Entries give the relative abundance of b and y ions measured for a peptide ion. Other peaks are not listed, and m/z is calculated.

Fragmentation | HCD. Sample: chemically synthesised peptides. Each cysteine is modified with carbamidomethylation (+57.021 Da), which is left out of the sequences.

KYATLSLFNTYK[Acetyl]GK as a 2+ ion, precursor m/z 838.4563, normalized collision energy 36
147.1128 9 y(1)
204.1343 51 y(2)
292.1656 11 b(2)
363.2027 9 b(3)
374.2398 100 y(3)
537.3031 59 y(4)
638.3508 34 y(5)
664.3665 8 b(6)
752.3937 40 y(6)
777.4505 11 b(7)
899.4622 38 y(7)
1012.5462 11 y(8)
1099.5782 47 y(9)
1212.6624 11 y(10)
1313.7100 19 y(11)
1384.7471 11 y(12)

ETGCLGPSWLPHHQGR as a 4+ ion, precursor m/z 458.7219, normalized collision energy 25
175.1190 1 y(1)
231.0975 1 b(2)
232.1404 1 y(2)
249.1326 5 y(4)++
317.6620 12 y(5)++
344.1825 2 y(8)+++
360.1990 4 y(3)
366.1884 61 y(6)++
405.5441 100 y(10)+++
422.7305 17 y(7)++
424.5513 20 y(11)+++
448.1497 22 b(4)
462.2459 1 y(12)+++
497.2579 9 y(4)
515.5895 2 y(13)+++
515.7701 37 y(8)++
559.2861 56 y(9)++
561.2337 2 b(5)
607.8125 93 y(10)++
618.2552 5 b(6)
634.3168 2 y(5)
636.3232 39 y(11)++
692.8653 12 y(12)++
731.3696 47 y(6)
844.4537 5 y(7)

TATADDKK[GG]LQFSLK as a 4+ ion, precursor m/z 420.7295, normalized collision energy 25
147.1128 20 y(1)
173.0921 90 b(2)
247.6523 3 y(4)++
260.1969 9 y(2)
274.1397 5 b(3)
311.6816 1 y(5)++
345.1768 1 b(4)
347.2289 22 y(3)
353.5208 2 b(9)+++
368.2236 1 y(6)++
396.2069 2 b(10)+++
407.5714 8 y(9)+++
445.9138 1 y(10)+++
460.2038 5 b(5)
469.5928 8 y(11)+++
473.2354 2 b(8)++
494.2973 50 y(4)
503.2754 38 y(12)+++
526.9544 6 y(13)+++
553.3400 10 y(8)++
610.8535 23 y(9)++
622.3559 17 y(5)
668.3670 100 y(10)++
703.8856 72 y(11)++
735.4399 10 y(6)
754.4094 10 y(12)++
977.5778 3 y(7)

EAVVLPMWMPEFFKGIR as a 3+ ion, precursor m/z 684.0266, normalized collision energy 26
201.0870 10 b(2)
300.1554 12 b(3)
399.2238 9 b(4)
497.2794 4 y(8)++
512.3079 4 b(5)
562.7997 2 y(9)++
655.8394 7 y(10)++
721.3596 4 y(11)++
769.8860 100 y(12)++
826.4280 26 y(13)++
875.9622 11 y(14)++
925.4964 5 y(15)++
926.4804 3 b(8)
993.5516 17 y(8)
1124.5922 4 y(9)
1310.6714 3 y(10)

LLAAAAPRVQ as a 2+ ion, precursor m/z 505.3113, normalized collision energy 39
227.1754 53 b(2)
298.2125 16 b(3)
369.2496 3 b(4)
402.2459 2 y(3)
499.2987 33 y(4)
570.3358 25 y(5)
641.3729 42 y(6)
712.4100 41 y(7)
783.4471 100 y(8)
896.5312 6 y(9)

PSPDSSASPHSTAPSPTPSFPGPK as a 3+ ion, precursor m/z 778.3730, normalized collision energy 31
147.1128 2 y(1)
185.0921 59 b(2)
244.1656 8 y(2)
301.1870 3 y(3)
365.2001 12 y(7)++
397.1718 3 b(4)
398.2398 55 y(4)
464.2504 15 y(9)++
482.2120 6 b(10)++
484.2038 9 b(5)
507.7664 2 y(10)++
525.7280 6 b(11)++
545.3082 6 y(5)
556.2928 12 y(11)++
611.7704 14 b(13)++
642.2729 3 b(7)
660.2968 3 b(14)++
729.3930 56 y(7)
754.3806 9 y(15)++
802.9070 24 y(16)++
826.3577 7 b(9)
830.4407 3 y(8)
846.4230 9 y(17)++
881.9416 3 y(18)++
925.4576 10 y(19)++
927.4935 44 y(9)
968.9736 23 y(20)++
1014.5255 15 y(10)
1026.4871 11 y(21)++
1075.0134 68 y(22)++
1111.5782 100 y(11)
1118.5294 16 y(23)++
1182.6154 18 y(12)
1222.5334 13 b(13)
1283.6631 17 y(13)
1370.6951 14 y(14)
1604.8068 6 y(16)

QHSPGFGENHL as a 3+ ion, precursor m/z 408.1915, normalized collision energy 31
132.1019 11 y(1)
254.1192 12 b(5)++
266.1248 50 b(2)
269.1608 59 y(2)
285.1375 3 y(5)++
353.1568 36 b(3)
383.2037 41 y(3)
387.1825 4 y(7)++
507.2310 42 b(5)
512.2463 12 y(4)
569.2678 100 y(5)
716.3362 13 y(6)
773.3577 6 y(7)

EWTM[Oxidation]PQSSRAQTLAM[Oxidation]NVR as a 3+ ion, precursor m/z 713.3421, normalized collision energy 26
316.1292 4 b(2)
417.1768 1 b(3)
564.2123 3 b(4)
588.3193 2 y(10)++
606.3028 3 y(5)
631.8353 3 y(11)++
675.3513 9 y(12)++
719.3868 2 y(6)
739.3806 3 y(13)++
787.9070 100 y(14)++
820.4346 2 y(7)
861.4247 9 y(15)++
911.9485 22 y(16)++

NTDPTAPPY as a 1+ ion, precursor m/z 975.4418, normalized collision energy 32
216.0979 5 b(2)
279.1339 39 y(2)
331.1248 3 b(3)
376.1867 100 y(3)
428.1776 4 b(4)
447.2238 2 y(4)
600.2624 4 b(6)
645.3243 2 y(6)
697.3151 2 b(7)

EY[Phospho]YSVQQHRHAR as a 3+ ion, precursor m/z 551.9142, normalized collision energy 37
175.1190 30 y(1)
246.1561 8 y(2)
270.1617 4 y(4)++
338.6911 15 y(5)++
383.2150 19 y(3)
402.7204 22 y(6)++
466.7497 48 y(7)++
516.2839 39 y(8)++
539.3161 3 y(4)
559.7999 100 y(9)++
641.3316 18 y(10)++
676.3750 4 y(5)
762.8464 5 y(11)++

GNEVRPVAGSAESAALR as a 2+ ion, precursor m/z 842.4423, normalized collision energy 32
172.0717 7 b(2)
175.1190 28 y(1)
288.2030 2 y(2)
301.1143 21 b(3)
359.2401 2 y(3)
400.1827 5 b(4)
430.2773 2 y(4)
484.2514 3 b(10)++
517.3093 24 y(5)
519.7700 2 b(11)++
556.2838 31 b(5)
564.8040 6 y(12)++
584.2913 7 b(12)++
627.8073 5 b(13)++
642.8546 7 y(13)++
646.3519 1 y(6)
653.3365 2 b(6)
663.3259 3 b(14)++
692.3888 100 y(14)++
698.8444 4 b(15)++
717.3890 2 y(7)
752.4050 4 b(7)
756.9101 4 y(15)++
804.4210 2 y(8)
823.4421 3 b(8)
861.4424 13 y(9)
880.4636 1 b(9)
932.4796 16 y(10)
967.4955 4 b(10)
1031.5480 3 y(11)
1038.5327 5 b(11)
1128.6007 92 y(12)
1167.5753 23 b(12)
1254.6073 3 b(13)
1325.6444 7 b(14)
1396.6815 14 b(15)
1509.7656 15 b(16)

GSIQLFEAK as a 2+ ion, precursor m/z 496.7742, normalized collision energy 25
145.0608 8 b(2)
147.1128 7 y(1)
218.1499 20 y(2)
258.1448 9 b(3)
347.1925 13 y(3)
368.2054 8 y(6)++
386.2034 11 b(4)
424.7475 49 y(7)++
468.2635 4 y(8)++
494.2609 47 y(4)
499.2875 7 b(5)
607.3450 75 y(5)
646.3559 2 b(6)
735.4036 100 y(6)
775.3985 2 b(7)
846.4356 2 b(8)
848.4876 17 y(7)

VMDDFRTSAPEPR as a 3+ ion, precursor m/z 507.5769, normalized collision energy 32
175.1190 6 y(1)
231.1162 6 b(2)
249.6372 3 y(4)++
272.1717 78 y(2)
457.2462 1 y(8)++
498.2671 11 y(4)
530.7803 76 y(9)++
569.3042 3 y(5)
588.2938 22 y(10)++
645.8073 100 y(11)++
656.3362 4 y(6)
711.3275 87 y(12)++
757.3839 7 y(7)
1023.4564 1 b(9)